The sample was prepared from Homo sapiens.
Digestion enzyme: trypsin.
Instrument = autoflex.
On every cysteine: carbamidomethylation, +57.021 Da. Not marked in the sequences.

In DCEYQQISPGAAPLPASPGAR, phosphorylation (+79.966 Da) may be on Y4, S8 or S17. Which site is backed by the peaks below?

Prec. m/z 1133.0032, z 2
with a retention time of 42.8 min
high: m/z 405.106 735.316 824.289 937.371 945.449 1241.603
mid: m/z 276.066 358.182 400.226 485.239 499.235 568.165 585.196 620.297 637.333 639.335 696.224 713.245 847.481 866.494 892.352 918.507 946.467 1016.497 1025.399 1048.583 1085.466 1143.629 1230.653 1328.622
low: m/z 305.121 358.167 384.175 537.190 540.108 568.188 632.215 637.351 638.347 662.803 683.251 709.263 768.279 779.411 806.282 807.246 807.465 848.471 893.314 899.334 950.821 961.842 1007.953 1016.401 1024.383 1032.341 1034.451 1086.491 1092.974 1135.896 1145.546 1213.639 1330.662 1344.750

The ions y7 at 735.316, y9 at 945.449 and y13 at 1241.603 fit S17 and not S8. The signal assigned to y7 at 735.316, y9 at 945.449 and y13 at 1241.603 is compatible with S17 and not with Y4. The site of modification is S17; the peptide is DCEYQQISPGAAPLPAS[Phospho]PGAR.

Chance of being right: 0.99
Matched peaks:
- b2, 276.066
- y4, 400.226
- b3, 405.106
- b4, 568.165
- y7-98, 637.333
- b5, 696.224
- y7, 735.316
- b6-18, 806.282
- b6-17, 807.246
- b6, 824.289
- y9-98, 847.481
- y10-98, 918.507
- b7, 937.371
- y9, 945.449
- y10, 1016.497
- y13-98, 1143.629
- y14-98, 1230.653
- y13, 1241.603
- y14, 1328.622